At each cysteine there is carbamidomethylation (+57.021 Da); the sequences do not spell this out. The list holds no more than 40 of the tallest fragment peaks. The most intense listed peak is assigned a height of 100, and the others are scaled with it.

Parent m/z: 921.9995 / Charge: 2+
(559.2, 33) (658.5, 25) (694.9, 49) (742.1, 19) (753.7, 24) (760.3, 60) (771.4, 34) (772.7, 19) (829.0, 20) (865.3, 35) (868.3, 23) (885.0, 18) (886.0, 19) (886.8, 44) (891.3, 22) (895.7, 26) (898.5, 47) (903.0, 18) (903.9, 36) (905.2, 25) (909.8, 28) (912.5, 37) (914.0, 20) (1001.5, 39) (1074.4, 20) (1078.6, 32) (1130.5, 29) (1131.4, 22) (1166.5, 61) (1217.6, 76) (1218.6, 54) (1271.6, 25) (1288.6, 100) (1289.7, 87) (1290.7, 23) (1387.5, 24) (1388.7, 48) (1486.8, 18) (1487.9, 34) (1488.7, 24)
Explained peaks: 1288.6 y12, 1289.7 y12 13C, 1217.6 y11, 1218.6 y11 13C, 694.9 y13++, 1001.5 y9, 771.4 y7, 559.2 y5, 1130.5 y10, 1271.6 y12-NH3, 658.5 y6, 1387.5 y13, 1131.4 y10 13C, 914.0 p-NH3++, 829.0 y16++, 1486.8 y14
Call: SVAVVVASEDDIVAANKR
Match confidence: 0.50
Runners-up: SVAVVVASEDDLVAANKR - 0.50
I/L variants: identical fragment masses.
Measured neutral mass: 1841.984 Da

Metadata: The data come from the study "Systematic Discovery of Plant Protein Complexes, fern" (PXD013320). Sample from Ceratopteris richardii. Conditions of this sample: run type: fraction series; material: frond extract; extract: native extract, size exclusion chromatography. Digestion enzyme: trypsin. Tandem mass spectra were obtained on Orbitrap Fusion. Fragments were measured at unit resolution, so match them within 0.5 m/z.